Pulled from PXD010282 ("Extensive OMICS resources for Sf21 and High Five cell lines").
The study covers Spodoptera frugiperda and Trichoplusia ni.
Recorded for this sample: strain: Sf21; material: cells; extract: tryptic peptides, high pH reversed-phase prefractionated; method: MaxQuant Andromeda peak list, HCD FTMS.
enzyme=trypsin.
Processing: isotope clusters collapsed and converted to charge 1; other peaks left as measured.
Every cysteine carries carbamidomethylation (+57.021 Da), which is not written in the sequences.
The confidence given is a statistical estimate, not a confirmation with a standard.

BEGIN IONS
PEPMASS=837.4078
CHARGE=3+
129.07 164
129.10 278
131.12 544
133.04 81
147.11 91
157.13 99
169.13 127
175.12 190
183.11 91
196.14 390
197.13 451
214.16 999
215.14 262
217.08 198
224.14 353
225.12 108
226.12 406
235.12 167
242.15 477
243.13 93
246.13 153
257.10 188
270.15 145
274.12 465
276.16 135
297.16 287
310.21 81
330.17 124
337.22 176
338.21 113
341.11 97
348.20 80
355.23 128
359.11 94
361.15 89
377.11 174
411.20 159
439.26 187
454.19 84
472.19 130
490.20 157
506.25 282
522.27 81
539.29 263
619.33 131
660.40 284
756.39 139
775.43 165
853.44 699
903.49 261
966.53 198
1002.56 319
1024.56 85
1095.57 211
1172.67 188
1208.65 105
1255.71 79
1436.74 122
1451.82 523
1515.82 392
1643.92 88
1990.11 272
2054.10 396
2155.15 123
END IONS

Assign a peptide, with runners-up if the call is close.
LCSEIEGGDINNLELPHITEEK - 0.99

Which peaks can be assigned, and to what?
* 129.10 = y1-H2O
* 133.04 = C(cam) immonium
* 147.11 = y1
* 246.13 = a2
* 274.12 = b2
* 276.16 = y2
* 330.17 = int(SEI)
* 348.20 = int(LPH)
* 361.15 = b3
* 377.11 = int(CSE)
* 490.20 = b4
* 506.25 = y4
* 619.33 = y5
* 756.39 = y6
* 853.44 = y7
* 966.53 = y8
* 1095.57 = y9
* 1208.65 = y10
* 1436.74 = y12

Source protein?
Dymeclin (LOC118279635, A0A9R0E553, Spodoptera frugiperda), residues 550 to 571.

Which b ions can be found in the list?
b2, b3 and b4.

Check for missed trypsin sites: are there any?
None.